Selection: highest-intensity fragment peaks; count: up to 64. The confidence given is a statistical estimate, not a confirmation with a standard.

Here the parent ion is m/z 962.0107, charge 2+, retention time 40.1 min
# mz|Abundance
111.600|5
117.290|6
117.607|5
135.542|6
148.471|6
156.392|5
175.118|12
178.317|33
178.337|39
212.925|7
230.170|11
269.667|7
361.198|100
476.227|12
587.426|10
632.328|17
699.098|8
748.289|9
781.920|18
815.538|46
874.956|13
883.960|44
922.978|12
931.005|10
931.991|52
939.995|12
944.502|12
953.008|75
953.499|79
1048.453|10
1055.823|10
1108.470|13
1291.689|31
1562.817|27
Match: [TMT6plex]-K[TMT6plex]LDEMTDRDWR - 99%
PTMs: a TMT 6/10/11-plex tag on the N-terminus and a TMT 6/10/11-plex tag on K1
Monoisotopic mass: 1922.0086 Da
Error: -0.9 ppm
Cleavages seen: 6 of 10
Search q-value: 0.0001
Protein match: Probable ATP-dependent RNA helicase DDX23 (DDX23, Q9BUQ8)
Position in protein: 361-371
Protein's organism: Homo sapiens
Precursor neutral mass: 1922.007 Da
Order not fixed by the main ion series: L2-D3, E4-D7
Identified fragments: 175.118 is y1 +R; 361.198 is y2 +W; 476.227 is y3 +D; 632.328 is y4 +R; 1108.470 is y8; 587.426 is b1 +[TMT6plex]-K[TMT6plex]; 815.538 is b3 +LD; 1291.689 is b7; 1562.817 is b9 +RD; 781.920 is b9(2+); 874.956 is b10(2+) +W; 953.008 is parent-H2O(2+); 953.499 is parent-NH3(2+); 230.170 is intact tag

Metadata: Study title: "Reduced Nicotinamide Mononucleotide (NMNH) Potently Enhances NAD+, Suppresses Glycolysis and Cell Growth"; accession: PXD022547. Derived from Homo sapiens. Sample conditions: material: cultured cells. Enzyme: trypsin. Instrument: Orbitrap Fusion Lumos (fragmentation by HCD).